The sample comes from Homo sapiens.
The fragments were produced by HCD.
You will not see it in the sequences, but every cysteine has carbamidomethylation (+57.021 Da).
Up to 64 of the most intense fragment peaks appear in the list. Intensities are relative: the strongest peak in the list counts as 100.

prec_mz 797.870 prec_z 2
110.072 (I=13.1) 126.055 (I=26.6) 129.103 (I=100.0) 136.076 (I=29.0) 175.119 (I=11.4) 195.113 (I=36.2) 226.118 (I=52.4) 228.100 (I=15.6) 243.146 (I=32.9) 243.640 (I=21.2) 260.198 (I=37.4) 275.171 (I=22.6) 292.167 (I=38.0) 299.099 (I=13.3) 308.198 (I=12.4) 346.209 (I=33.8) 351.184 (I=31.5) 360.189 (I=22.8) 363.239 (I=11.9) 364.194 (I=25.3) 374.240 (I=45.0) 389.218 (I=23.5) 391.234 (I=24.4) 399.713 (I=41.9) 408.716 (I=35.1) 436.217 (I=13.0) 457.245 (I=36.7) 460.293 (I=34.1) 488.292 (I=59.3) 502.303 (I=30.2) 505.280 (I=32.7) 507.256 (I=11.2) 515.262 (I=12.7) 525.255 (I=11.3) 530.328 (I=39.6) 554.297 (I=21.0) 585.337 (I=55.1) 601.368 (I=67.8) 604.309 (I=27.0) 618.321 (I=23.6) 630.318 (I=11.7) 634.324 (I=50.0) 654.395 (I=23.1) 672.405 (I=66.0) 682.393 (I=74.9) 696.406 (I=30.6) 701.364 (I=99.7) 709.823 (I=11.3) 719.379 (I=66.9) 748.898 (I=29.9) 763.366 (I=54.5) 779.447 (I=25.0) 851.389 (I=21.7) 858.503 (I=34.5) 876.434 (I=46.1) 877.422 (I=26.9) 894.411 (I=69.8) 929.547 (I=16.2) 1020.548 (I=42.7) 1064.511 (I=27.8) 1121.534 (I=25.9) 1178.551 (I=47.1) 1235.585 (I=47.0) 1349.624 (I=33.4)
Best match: ASSGGGGGGLMEEMNKL
Match confidence: near certain, 99%
Lower-ranked matches: none found
Molecular formula: C63H107N19O25S2; Share of listed intensity explained: 22%; Bond coverage: 11 of 16; Organism: Homo sapiens
Assignments: 228.100 b3-H2O; 260.198 y2; 374.240 y3; 505.280 y4; 634.324 y5; 709.823 y15-H2O++; 763.366 y6; 894.411 y7; 1064.511 y9; 1121.534 y10; 1178.551 y11; 1235.585 y12; 1349.624 y14